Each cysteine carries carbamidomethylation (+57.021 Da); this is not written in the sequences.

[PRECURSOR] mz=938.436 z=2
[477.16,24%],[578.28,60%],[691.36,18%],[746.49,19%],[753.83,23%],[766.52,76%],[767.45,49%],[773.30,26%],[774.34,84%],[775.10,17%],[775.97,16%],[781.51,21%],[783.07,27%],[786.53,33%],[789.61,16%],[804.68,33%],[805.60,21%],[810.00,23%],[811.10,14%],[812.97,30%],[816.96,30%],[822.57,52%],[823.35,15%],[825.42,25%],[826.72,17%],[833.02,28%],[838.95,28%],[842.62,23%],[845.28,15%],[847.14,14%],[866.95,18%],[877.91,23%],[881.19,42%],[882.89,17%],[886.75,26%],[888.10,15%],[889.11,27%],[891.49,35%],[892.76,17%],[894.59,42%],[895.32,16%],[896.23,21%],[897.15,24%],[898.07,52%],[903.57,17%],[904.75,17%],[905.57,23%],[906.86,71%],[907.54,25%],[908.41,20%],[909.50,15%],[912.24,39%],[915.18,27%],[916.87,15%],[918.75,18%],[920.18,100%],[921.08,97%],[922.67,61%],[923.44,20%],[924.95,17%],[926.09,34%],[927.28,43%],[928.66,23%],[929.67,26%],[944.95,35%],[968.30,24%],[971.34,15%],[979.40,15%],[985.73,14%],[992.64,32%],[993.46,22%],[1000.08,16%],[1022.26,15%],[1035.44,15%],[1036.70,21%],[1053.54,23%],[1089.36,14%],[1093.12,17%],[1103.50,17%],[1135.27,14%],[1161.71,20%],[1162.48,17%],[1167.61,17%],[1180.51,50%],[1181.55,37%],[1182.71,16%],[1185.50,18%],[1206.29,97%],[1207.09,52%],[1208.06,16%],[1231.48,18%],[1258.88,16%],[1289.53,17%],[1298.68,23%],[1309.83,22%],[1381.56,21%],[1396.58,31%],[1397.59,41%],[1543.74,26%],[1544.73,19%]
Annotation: 477.16: y5, 578.28: y6 +T, 691.36: y7 +L, 804.68: y8 +L, 891.49: y9 +S, 992.64: y10 +T, 1180.51: y12 +ST, 1309.83: y13 +E, 1396.58: y14 +S, 1543.74: y15 +F, 888.10: y17^2+ +CA, 1185.50: b11, 1298.68: b12 +L, 1167.61: b11-H2O, 1381.56: b13-H2O, 929.67: precursor-H2O^2+, 805.60: y8 M+1, 993.46: y10 M+1, 1181.55: y12 M+1, 1544.73: y15 M+1
Candidates, best first:
- TCAFSESTTSLLTGGSEK 90%
Chemical formula: C77H126N20O32S | Calculated mass: 1874.8568 Da | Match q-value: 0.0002 | From protein: Serine-threonine kinase receptor-associated protein (KP509_16G038300, A0A8T2T028) | Protein positions: 107-124 | Neutral mass: 1874.857 Da | Order not shown by the fragments: C2-A3, S7-T8, G14-K18

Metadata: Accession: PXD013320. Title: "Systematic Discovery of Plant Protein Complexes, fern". Source species: Ceratopteris richardii. The sample: run type: fraction series; material: frond extract; extract: native extract, size exclusion chromatography. Proteolysis was carried out with trypsin. The instrument used was Orbitrap Fusion. Fragment m/z values are accurate only to about 0.5.